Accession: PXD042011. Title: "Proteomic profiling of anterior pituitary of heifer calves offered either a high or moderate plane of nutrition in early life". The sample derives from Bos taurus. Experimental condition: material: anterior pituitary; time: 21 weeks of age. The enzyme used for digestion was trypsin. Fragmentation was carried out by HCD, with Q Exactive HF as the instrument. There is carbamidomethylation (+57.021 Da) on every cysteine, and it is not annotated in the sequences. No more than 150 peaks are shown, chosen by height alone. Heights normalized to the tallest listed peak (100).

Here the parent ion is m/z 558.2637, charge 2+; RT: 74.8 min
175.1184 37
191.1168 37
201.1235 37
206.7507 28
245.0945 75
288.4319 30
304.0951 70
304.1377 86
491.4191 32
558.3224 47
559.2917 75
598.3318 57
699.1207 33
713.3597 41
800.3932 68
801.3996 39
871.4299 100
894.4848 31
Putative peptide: [Acetyl]-AMASDFYLR
Est. probability: 99%
Competing matches: none
Mods: acetylation on the N-terminus
Calculated mass: 1114.5117 Da
Error: +1.0 ppm
Matched intensity: 45%
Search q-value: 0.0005
From protein: Protein mago nashi homolog 2 (MAGOHB, Q0VC92)
Organism: Bos taurus
Observed mass: 1114.513 Da
Order not fixed by the main ion series: A1-M2, F6-L8
Peak annotations: 175.1184: y1, 598.3318: y4, 713.3597: y5, 800.3932: y6, 871.4299: y7, 245.0945: b2, 801.3996: y6 M+1